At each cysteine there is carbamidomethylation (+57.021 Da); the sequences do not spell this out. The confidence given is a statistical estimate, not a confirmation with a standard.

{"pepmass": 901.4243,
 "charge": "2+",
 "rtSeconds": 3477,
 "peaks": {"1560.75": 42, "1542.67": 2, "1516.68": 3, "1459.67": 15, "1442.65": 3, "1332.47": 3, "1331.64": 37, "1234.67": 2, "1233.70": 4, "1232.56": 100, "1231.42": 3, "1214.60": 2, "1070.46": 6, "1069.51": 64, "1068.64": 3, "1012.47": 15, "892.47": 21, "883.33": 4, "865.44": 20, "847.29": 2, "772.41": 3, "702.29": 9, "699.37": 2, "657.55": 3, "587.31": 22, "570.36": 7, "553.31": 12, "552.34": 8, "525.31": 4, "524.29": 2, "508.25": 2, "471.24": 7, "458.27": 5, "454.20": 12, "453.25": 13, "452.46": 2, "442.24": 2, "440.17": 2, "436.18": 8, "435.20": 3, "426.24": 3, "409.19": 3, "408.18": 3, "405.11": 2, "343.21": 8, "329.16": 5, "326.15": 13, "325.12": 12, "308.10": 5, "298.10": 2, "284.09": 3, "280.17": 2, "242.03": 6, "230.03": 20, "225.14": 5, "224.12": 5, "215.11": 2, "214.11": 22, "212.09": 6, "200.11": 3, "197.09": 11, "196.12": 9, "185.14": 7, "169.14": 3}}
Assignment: QITQVYGFYDECLR[Label:13C(6)15N(4)] (99%)
Mods: a heavy SILAC label on R14; Precursor mass error: -2.2 ppm; Matched intensity: 77%; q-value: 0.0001; Precursor neutral mass: 1800.834 Da; Order taken from the database: Q1-I2
Ion assignments: 185.14: y1; 214.11: a2; 224.12: b2-H2O; 280.17: y2-H2O; 298.10: y2; 325.12: b3-H2O; 326.15: b3-NH3; 343.21: b3; 440.17: y3-H2O; 453.25: b4-H2O; 458.27: y3; 471.24: b4; 552.34: b5-H2O; 553.31: b5-NH3; 570.36: b5; 587.31: y4; 702.29: y5; 772.41: b7-H2O; 847.29: y6-H2O; 865.44: y6; 892.47: precursor-H2O²⁺; 1012.47: y7; 1069.51: y8; 1070.46: y8+i; 1214.60: y9-H2O; 1232.56: y9; 1233.70: y9+i; 1331.64: y10; 1332.47: y10+i; 1442.65: y11-NH3; 1459.67: y11; 1542.67: y12-H2O; 1560.75: y12

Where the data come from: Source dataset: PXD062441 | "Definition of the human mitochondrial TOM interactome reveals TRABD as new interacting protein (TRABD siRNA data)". Organism(s): Homo sapiens. Conditions of this sample: strain: HEK293 Flp-In T-REx; material: whole cell lysate; medium: SILAC DMEM high glucose with 10% dialyzed FBS; time: 72 h after siRNA transfection; silac mix: TRABD siRNA versus non-targeting siRNA. The proteins underwent trypsin digestion. MS2 spectra: HCD, acquired on Orbitrap Ascend. Expect fragment mass errors of up to 0.5 m/z.